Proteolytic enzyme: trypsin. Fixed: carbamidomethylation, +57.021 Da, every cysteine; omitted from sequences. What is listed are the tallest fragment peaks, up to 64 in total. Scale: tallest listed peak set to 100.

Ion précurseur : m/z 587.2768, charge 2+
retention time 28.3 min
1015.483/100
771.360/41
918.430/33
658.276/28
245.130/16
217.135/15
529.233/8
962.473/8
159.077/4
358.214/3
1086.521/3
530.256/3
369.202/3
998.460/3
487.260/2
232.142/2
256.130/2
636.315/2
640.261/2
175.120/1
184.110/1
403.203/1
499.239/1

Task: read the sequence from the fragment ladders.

Precursor m/z 587.2768 at 2+ works out to 1172.539 Da neutral mass.

The y ladder begins at 19.018 (water plus a proton) and is read from the C-terminus:
y1 175.120: +156.102 = R
y2 232.142: +57.022 = G
y3 369.202: +137.060 = H
y4 529.233: +160.031 = C(+57.02)
y5 658.276: +129.043 = E
y6 771.360: +113.084 = L/I
y7 918.430: +147.070 = F
y8 1015.483: +97.053 = P
y9 1086.521: +71.038 = A
From the last y ion to the intact peptide (MH+): 87.03 = S

Beginning at a proton (1.007), read the b ions from the N-terminus:
b2 159.077: +158.070 = a gap that fits A + S, or G + T (order open)
b3 256.130: +97.053 = P
b4 403.203: +147.073 = F

Record: peptide SAPFIECHGR, matched; mass 1172.540 Da, calculated. Note that the steps do not separate L from I.

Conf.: 95%
Interpreted peaks: [(1015.48, "y8"), (771.36, "y6"), (918.43, "y7"), (658.28, "y5"), (245.13, "internal PF"), (217.14, "internal PF-CO"), (529.23, "y4"), (159.08, "b2"), (358.21, "internal PFI"), (1086.52, "y9"), (369.20, "y3"), (998.46, "y8-NH3"), (487.26, "internal PFIE"), (232.14, "y2"), (256.13, "b3"), (640.26, "y5-H2O"), (175.12, "y1"), (403.20, "b4"), (499.24, "y8-H2O++")]